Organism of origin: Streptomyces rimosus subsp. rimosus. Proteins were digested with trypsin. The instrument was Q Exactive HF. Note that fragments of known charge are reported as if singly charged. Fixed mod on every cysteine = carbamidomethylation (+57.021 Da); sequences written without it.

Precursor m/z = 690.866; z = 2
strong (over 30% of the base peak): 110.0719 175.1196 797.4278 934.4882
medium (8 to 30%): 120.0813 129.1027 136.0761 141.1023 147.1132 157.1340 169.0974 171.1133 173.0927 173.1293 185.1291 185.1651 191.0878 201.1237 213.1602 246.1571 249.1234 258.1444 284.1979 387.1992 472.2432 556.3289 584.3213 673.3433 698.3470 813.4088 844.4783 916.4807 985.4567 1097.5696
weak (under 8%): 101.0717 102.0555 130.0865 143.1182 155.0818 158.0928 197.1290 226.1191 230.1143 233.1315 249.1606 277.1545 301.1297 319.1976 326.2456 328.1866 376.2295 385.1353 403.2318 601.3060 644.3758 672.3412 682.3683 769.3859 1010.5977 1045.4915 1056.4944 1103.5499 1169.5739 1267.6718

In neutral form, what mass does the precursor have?
In daltons, 1379.717, from (m/z − 1.00728) × 2.

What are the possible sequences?
IGLYHPVQNPSR
Assignment confidence: highly likely, 90%
Close rivals: none

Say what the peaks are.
{"imm. Q": 101.07, "imm. H": 110.07, "imm. Y": 136.08, "a2": 143.12, "y1-NH3": 158.09, "b2": 171.11, "y1": 175.12, "int(PV)": 197.13, "int(LY-CO)": 249.16, "int(LY)": 277.15, "b3": 284.20, "int(YH)": 301.13, "a5": 556.33, "b5": 584.32, "y5": 601.31, "p-NH3++": 682.37, "y7": 797.43, "y8-H2O": 916.48, "y8": 934.49}

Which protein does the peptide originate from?
Small ribosomal subunit protein bS16 (rpsP, A0ABY3YXC1), residues 37 to 48.

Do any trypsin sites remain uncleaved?
No missed cleavages.